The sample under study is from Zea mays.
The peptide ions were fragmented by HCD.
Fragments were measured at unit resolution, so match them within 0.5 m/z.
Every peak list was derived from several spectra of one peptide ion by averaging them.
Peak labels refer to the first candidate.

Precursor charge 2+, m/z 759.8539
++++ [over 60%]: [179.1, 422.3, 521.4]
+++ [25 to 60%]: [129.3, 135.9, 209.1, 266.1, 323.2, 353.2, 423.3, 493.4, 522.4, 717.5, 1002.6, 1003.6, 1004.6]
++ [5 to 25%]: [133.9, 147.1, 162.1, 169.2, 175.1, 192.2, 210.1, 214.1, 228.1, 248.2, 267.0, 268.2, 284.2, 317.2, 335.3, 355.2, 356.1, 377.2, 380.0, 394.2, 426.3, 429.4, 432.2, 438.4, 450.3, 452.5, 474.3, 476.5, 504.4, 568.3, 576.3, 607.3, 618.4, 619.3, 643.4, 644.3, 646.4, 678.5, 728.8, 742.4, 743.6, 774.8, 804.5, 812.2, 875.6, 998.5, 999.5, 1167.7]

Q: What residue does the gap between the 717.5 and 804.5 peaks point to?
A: The observed gap, 87.0, agrees with the residue mass of serine (S), 87.0.

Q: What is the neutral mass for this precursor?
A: 1517.693 Da, obtained as 2 × (m/z − 1.00728).

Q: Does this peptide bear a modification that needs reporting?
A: Yes, it carries carbamidomethylation on C15.

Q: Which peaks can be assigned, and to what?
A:
179.1: y1 +C(cam)
266.1: y2 +S
353.2: y3 +S
998.5: y10
209.1: b2 +AH
323.2: b3 +N
422.3: b4 +V
521.4: b5 +V
618.4: b6 +P
717.5: b7 +V
804.5: b8 +S
875.6: b9 +A
438.4: b9²⁺
504.4: b5-NH3
394.2: a4
493.4: a5 or b11-H2O²⁺
135.9: imm. Y
423.3: b4 M+1
522.4: b5 M+1
999.5: y10 M+1

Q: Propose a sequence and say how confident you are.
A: AHNVVPVSAAGYSSC(cam), 0.99

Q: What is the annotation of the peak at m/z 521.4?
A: It is b5 at m/z 521.4: the first 5 residues (AHNVV), charge 1+.

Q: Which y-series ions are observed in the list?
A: y1, y2, y3 and y10.